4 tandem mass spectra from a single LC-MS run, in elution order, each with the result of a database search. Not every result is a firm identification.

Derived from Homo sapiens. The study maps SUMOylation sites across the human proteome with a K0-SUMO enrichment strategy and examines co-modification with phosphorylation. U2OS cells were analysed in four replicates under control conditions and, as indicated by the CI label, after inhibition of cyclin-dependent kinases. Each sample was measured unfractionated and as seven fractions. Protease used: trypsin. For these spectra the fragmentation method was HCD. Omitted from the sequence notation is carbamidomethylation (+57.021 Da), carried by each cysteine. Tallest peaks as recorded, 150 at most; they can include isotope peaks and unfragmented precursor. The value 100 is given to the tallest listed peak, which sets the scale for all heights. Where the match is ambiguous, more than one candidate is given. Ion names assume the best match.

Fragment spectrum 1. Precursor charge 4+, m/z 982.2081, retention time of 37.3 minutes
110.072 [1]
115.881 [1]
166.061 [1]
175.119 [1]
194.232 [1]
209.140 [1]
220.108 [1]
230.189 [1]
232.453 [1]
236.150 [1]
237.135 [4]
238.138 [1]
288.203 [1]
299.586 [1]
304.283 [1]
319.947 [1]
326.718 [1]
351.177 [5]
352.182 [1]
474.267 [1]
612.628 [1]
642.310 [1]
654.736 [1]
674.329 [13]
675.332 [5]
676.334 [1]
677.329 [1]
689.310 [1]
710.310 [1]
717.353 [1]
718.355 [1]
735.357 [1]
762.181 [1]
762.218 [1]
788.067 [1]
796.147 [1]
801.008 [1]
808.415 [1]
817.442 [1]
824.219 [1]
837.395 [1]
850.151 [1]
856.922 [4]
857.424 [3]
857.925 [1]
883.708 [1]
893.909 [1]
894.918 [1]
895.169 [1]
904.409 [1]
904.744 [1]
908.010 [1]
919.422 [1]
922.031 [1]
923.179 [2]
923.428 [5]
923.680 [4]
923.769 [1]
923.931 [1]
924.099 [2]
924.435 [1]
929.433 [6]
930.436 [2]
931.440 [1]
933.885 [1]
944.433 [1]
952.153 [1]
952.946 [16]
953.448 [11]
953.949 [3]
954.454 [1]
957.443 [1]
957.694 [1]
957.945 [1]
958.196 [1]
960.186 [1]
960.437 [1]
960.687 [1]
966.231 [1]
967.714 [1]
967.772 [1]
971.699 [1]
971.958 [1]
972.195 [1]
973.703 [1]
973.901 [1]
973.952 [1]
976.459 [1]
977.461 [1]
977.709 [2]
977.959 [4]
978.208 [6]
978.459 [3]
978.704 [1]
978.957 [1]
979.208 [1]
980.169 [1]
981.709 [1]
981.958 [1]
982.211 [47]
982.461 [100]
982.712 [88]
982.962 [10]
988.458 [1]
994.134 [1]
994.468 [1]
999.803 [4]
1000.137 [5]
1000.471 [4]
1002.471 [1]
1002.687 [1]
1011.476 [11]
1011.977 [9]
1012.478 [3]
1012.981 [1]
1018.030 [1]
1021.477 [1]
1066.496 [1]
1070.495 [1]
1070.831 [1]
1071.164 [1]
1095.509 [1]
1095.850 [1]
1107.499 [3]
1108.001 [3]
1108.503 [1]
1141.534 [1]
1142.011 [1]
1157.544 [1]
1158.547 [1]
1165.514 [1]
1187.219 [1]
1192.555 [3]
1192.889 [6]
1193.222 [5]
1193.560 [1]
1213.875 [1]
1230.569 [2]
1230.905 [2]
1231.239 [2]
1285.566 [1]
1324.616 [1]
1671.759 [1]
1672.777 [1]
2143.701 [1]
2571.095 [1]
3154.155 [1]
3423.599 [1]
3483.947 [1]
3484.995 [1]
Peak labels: y1 175.119, y2 288.203, y4 474.267, y6 717.353, y8 929.433, y10 1157.544, y17²⁺ 952.946, y20²⁺ 1107.499, y28³⁺ 1066.496, y29³⁺ 1095.509, y32³⁺ 1192.555, y33³⁺ 1230.569, y33⁴⁺ 923.179, y34⁴⁺ 957.443, b2 237.135, b3 351.177, b6 642.310, b15²⁺ 856.922, b18²⁺ 1011.476, b27³⁺ 999.803, b29³⁺ 1070.495, y17-NH3²⁺ 944.433, b18-H2O²⁺ 1002.471, a2 209.140, parent-H2O⁴⁺ 977.709, parent-NH3⁴⁺ 977.959, parent⁴⁺ 982.211, Imm-H 110.072, b2+i 238.138, b3+i 352.182, y6+i 718.355, b15²⁺+i 857.424, b15²⁺+2i 857.925, y33⁴⁺+i 923.428, y33⁴⁺+2i 923.680, y33⁴⁺+3i 923.931, y8+i 930.436, y8+2i 931.440, y17²⁺+i 953.448, y17²⁺+2i 953.949, y17²⁺+3i 954.454, y34⁴⁺+i 957.694, y34⁴⁺+2i 957.945, y34⁴⁺+3i 958.196, parent-NH3⁴⁺+i 978.208, parent-NH3⁴⁺+2i 978.459, parent-NH3⁴⁺+3i 978.704, parent⁴⁺+i 982.461, parent⁴⁺+2i 982.712, parent⁴⁺+3i 982.962, b27³⁺+i 1000.137, b27³⁺+2i 1000.471, b18²⁺+i 1011.977, b18²⁺+2i 1012.478, b18²⁺+3i 1012.981, b29³⁺+i 1070.831, b29³⁺+2i 1071.164, y29³⁺+i 1095.850, y20²⁺+i 1108.001, y20²⁺+2i 1108.503, y10+i 1158.547, y32³⁺+i 1192.889, y32³⁺+2i 1193.222, y32³⁺+3i 1193.560, y33³⁺+i 1230.905, y33³⁺+2i 1231.239
Sequence: VHNPGHSHVHLPERN(deam)GHDPGRGHQDLDPDNEGELR
Probability: 90%
Error: -2.7 ppm
Cleavages seen: 13 of 34

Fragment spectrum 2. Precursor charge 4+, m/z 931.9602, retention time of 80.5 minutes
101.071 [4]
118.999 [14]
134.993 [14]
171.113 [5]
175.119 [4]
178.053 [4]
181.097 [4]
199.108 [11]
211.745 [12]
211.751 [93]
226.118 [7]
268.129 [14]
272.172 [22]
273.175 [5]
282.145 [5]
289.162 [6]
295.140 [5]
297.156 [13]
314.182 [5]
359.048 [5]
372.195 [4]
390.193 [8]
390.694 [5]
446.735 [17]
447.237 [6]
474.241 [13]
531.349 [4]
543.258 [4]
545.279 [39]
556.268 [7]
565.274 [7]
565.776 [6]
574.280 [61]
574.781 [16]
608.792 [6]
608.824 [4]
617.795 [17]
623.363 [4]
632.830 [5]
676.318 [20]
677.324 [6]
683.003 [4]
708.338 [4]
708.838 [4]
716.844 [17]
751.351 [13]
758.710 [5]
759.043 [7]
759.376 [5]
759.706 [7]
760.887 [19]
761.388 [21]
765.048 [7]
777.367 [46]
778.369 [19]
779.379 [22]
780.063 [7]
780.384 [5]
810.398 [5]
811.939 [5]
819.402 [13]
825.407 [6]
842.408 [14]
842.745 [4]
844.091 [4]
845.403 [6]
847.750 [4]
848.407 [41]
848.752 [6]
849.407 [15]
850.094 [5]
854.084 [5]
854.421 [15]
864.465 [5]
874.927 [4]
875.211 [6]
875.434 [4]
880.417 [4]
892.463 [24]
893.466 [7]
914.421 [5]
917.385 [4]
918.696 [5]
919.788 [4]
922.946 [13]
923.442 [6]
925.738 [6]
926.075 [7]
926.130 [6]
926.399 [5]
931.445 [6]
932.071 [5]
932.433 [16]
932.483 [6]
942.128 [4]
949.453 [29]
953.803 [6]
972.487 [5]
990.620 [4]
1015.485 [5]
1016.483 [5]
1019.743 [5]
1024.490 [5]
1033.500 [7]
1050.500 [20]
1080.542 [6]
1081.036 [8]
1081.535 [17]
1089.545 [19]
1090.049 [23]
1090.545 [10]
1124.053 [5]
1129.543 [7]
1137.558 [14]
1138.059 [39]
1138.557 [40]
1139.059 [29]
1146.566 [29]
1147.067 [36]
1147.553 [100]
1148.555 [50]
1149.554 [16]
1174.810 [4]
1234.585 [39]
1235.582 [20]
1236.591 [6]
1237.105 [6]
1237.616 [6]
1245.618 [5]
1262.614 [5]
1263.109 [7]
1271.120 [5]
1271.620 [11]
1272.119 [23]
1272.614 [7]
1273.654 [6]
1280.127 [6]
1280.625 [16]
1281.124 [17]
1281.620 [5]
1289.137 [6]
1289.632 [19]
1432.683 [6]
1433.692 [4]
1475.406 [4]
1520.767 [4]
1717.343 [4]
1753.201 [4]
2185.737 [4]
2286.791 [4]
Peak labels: y1 175.119, y2 289.162, y4 474.241, y5 545.279, y6 676.318, y7 777.367, y8 848.407, y9 949.453, y10 1050.500, y11 1147.553, y11²⁺ 574.280, y12 1234.585, y12²⁺ 617.795, y14 1432.683, y14²⁺ 716.844, b17²⁺ 874.927, b21²⁺ 1089.545, b22²⁺ 1146.566, b24²⁺ 1245.618, b25²⁺ 1289.137, y11-H2O 1129.543, y11-H2O²⁺ 565.274, y12-H2O²⁺ 608.792, y14-NH3²⁺ 708.338, b18-H2O²⁺ 922.946, b20-NH3²⁺ 1024.490, b21-H2O²⁺ 1080.542, b22-H2O²⁺ 1137.558, b22-NH3²⁺ 1138.059, b25-H2O²⁺ 1280.127, b25-NH3²⁺ 1280.625, a1 101.071, internal PT-CO 171.113, internal PT-H2O 181.097, internal PT 199.108, internal AGP 226.118, y11-H2O²⁺+i 565.776, y11²⁺+i 574.781, y6+i 677.324, y14-NH3²⁺+i 708.838, y7+i 778.369, y8+i 849.407, b17²⁺+i 875.434, b18-H2O²⁺+i 923.442, b21-H2O²⁺+i 1081.036, b21-H2O²⁺+2i 1081.535, b21²⁺+i 1090.049, b21²⁺+2i 1090.545, b22-NH3²⁺+i 1138.557, b22-NH3²⁺+2i 1139.059, b22²⁺+i 1147.067, y11+i 1148.555, y11+2i 1149.554, y12+i 1235.582, y12+2i 1236.591, b25-NH3²⁺+i 1281.124, b25-NH3²⁺+2i 1281.620, b25²⁺+i 1289.632, y14+i 1433.692
Sequence: QHSNPGHAGPFPVVSVHNTTINPTSPTTATMANANR picked at isotope +1
Probability: 90%
Cleavages seen: 14 of 35

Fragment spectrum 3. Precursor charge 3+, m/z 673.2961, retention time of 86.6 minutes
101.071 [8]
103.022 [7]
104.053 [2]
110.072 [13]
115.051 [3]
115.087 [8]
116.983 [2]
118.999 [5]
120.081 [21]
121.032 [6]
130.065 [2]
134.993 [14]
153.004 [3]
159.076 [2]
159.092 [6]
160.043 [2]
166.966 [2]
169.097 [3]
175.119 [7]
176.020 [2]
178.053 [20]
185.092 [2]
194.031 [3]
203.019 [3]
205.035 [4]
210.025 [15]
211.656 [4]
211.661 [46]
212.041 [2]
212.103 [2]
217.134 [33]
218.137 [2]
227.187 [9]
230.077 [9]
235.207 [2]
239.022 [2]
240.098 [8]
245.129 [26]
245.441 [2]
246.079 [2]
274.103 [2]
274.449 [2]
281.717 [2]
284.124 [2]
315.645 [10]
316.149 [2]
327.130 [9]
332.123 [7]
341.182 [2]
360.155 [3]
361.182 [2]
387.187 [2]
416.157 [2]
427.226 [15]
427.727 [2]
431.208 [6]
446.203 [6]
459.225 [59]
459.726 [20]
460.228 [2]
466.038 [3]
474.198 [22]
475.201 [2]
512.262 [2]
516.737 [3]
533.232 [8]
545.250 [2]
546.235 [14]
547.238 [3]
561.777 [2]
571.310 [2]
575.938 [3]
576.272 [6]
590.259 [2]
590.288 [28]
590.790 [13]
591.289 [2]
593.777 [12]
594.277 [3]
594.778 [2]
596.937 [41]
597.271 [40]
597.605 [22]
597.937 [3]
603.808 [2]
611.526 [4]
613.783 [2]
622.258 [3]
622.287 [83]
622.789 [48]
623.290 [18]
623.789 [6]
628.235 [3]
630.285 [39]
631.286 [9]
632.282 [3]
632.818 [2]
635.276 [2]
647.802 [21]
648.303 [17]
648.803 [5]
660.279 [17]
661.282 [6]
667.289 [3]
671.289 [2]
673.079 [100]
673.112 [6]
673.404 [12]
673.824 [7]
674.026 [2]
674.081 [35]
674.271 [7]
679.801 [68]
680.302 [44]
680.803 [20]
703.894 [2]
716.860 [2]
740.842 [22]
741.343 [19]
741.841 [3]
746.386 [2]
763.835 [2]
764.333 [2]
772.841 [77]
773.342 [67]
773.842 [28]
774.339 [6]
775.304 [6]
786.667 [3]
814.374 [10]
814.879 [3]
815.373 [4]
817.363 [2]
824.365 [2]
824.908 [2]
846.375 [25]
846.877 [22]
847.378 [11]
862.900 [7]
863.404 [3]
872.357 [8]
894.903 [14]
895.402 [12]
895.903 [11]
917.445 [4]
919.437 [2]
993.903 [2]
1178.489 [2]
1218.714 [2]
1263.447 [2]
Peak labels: y1 175.119, y8 917.445, y8²⁺ 459.225, y9²⁺ 516.737, y10²⁺ 545.250, y11²⁺ 593.777, y12²⁺ 622.287, y13²⁺ 679.801, y14²⁺ 772.841, y15²⁺ 846.375, y16²⁺ 894.903, y16³⁺ 596.937, y17³⁺ 635.276, b2 115.051, b3 230.077, b4 327.130, b5 474.198, b6 660.279, b7 775.304, y8-CH4SO²⁺ 427.226, y11-CH4SO²⁺ 561.777, y12-CH4SO²⁺ 590.288, y13-CH4SO²⁺ 647.802, y13-NH3²⁺ 671.289, y14-CH4SO²⁺ 740.842, y14-H2O²⁺ 763.835, y15-CH4SO²⁺ 814.374, y16-CH4SO²⁺ 862.900, a5 446.203, a6 632.282, parent-H2O³⁺ 667.289, internal GPG 212.103, internal PF-CO 217.134, internal PF 245.129, internal DPF 360.155, internal PFW 431.208, internal DPFW 546.235, Imm-M 104.053, Imm-F 120.081, Imm-W 159.092, internal PF-CO+i 218.137, y8-CH4SO²⁺+i 427.727, y8²⁺+i 459.726, y8²⁺+2i 460.228, b5+i 475.201, internal DPFW+i 547.238, y12-CH4SO²⁺+i 590.790, y12-CH4SO²⁺+2i 591.289, y11²⁺+i 594.277, y11²⁺+2i 594.778, y16³⁺+i 597.271, y16³⁺+2i 597.605, y16³⁺+3i 597.937, y12²⁺+i 622.789, y12²⁺+2i 623.290, y12²⁺+3i 623.789, y13-CH4SO²⁺+i 648.303, y13-CH4SO²⁺+2i 648.803, b6+i 661.282, y13²⁺+i 680.302, y13²⁺+2i 680.803, y14-CH4SO²⁺+i 741.343, y14-CH4SO²⁺+2i 741.841, y14-H2O²⁺+i 764.333, y14²⁺+i 773.342, y14²⁺+2i 773.842, y14²⁺+3i 774.339, y15-CH4SO²⁺+i 814.879, y15-CH4SO²⁺+2i 815.373, y15²⁺+i 846.877, y15²⁺+2i 847.378, y16-CH4SO²⁺+i 863.404, y16²⁺+i 895.402, y16²⁺+2i 895.903
Sequence: GGDPFWDGPGDPM(ox)RGGPMR
Probability: 55%
Runners-up: GGDPFWDGPGDPMRGGPM(ox)R, probability 45%
Same sequence; the site is what is uncertain.

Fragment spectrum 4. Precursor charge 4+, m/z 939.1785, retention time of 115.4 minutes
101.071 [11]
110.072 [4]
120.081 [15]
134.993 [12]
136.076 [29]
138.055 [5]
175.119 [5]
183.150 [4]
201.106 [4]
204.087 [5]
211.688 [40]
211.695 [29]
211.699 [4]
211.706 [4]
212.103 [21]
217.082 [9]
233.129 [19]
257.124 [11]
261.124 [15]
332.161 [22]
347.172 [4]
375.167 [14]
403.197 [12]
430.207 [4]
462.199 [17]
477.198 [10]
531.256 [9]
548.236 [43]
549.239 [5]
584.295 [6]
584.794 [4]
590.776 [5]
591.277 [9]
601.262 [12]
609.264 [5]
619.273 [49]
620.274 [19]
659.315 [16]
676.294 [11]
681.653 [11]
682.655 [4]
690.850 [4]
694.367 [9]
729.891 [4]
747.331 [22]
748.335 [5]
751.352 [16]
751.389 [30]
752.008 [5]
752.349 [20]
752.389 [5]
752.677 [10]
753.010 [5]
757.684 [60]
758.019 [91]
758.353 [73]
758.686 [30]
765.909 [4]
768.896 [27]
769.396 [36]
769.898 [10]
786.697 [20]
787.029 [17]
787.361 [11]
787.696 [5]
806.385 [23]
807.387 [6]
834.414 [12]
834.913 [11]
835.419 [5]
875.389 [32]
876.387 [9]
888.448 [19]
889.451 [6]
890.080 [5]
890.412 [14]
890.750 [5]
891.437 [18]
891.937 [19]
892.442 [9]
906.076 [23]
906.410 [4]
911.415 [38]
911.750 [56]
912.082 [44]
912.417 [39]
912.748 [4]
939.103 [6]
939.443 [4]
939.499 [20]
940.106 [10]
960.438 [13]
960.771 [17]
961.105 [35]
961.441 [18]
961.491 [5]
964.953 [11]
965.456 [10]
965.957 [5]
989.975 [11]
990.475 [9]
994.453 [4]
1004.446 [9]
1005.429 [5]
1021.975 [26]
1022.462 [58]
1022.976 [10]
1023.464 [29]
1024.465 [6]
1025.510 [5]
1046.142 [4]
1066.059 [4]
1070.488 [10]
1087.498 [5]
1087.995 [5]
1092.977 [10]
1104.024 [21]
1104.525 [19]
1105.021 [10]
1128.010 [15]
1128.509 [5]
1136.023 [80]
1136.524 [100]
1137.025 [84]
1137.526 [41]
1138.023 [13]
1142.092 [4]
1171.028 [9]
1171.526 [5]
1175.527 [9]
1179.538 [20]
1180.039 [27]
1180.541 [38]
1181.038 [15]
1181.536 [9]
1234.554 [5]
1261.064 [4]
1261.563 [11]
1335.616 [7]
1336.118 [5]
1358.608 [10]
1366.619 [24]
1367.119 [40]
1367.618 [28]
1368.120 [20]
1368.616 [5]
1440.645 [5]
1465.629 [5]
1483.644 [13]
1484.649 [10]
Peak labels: y1 175.119, y6 694.367, y7 751.389, y8 888.448, y9 1025.510, y11²⁺ 584.295, y13²⁺ 690.850, y15²⁺ 768.896, y16²⁺ 834.414, y17²⁺ 891.437, y18²⁺ 964.953, y19²⁺ 1021.975, y19³⁺ 681.653, y20²⁺ 1087.498, y21²⁺ 1136.023, y21³⁺ 757.684, y22²⁺ 1179.538, y22³⁺ 786.697, y23²⁺ 1261.064, y25²⁺ 1366.619, y25³⁺ 911.415, y26³⁺ 960.438, b2 217.082, b4 477.198, b5 548.236, b6 619.273, b7 676.294, b8 747.331, b9 875.389, b10 1022.462, b14 1483.644, y19-CH4SO²⁺ 989.975, y21-CH4SO²⁺ 1104.024, y22-NH3²⁺ 1171.028, b6-H2O 601.262, b10-H2O 1004.446, b10-NH3 1005.429, b14-H2O 1465.629, a6 591.277, internal PN 212.103, internal PY-CO 233.129, internal GAQ 257.124, internal PY 261.124, internal PYA 332.161, internal AQF 347.172, internal PNY 375.167, internal PYAA 403.197, internal PNYS 462.199, internal PYAAGA 531.256, Imm-Q 101.071, Imm-H 110.072, Imm-F 120.081, Imm-Y 136.076, b5+i 549.239, y11²⁺+i 584.794, b6+i 620.274, b8+i 748.335, y7+i 752.389, y21³⁺+i 758.019, y21³⁺+2i 758.353, y21³⁺+3i 758.686, y15²⁺+i 769.396, y15²⁺+2i 769.898, y22³⁺+i 787.029, y22³⁺+2i 787.361, y22³⁺+3i 787.696, y16²⁺+i 834.913, y16²⁺+2i 835.419, b9+i 876.387, y8+i 889.451, y17²⁺+i 891.937, y17²⁺+2i 892.442, y25³⁺+i 911.750, y25³⁺+2i 912.082, y25³⁺+3i 912.417, y26³⁺+i 960.771, y26³⁺+2i 961.105, y26³⁺+3i 961.441, y18²⁺+i 965.456, y18²⁺+2i 965.957, y19-CH4SO²⁺+i 990.475, b10+i 1023.464, b10+2i 1024.465, y20²⁺+i 1087.995, y21-CH4SO²⁺+i 1104.525, y21-CH4SO²⁺+2i 1105.021, y21²⁺+i 1136.524, y21²⁺+2i 1137.025, y21²⁺+3i 1137.526, y22-NH3²⁺+i 1171.526, y22²⁺+i 1180.039, y22²⁺+2i 1180.541, y22²⁺+3i 1181.038, y23²⁺+i 1261.563, y25²⁺+i 1367.119, y25²⁺+2i 1367.618, y25²⁺+3i 1368.120, b14+i 1484.649
Sequence: TDPYAAGAQFPNYSPMNM(ox)NMGVNVAAHHGPGAFFR
Probability: 98%
Error: +3.7 ppm
Cleavages seen: 24 of 34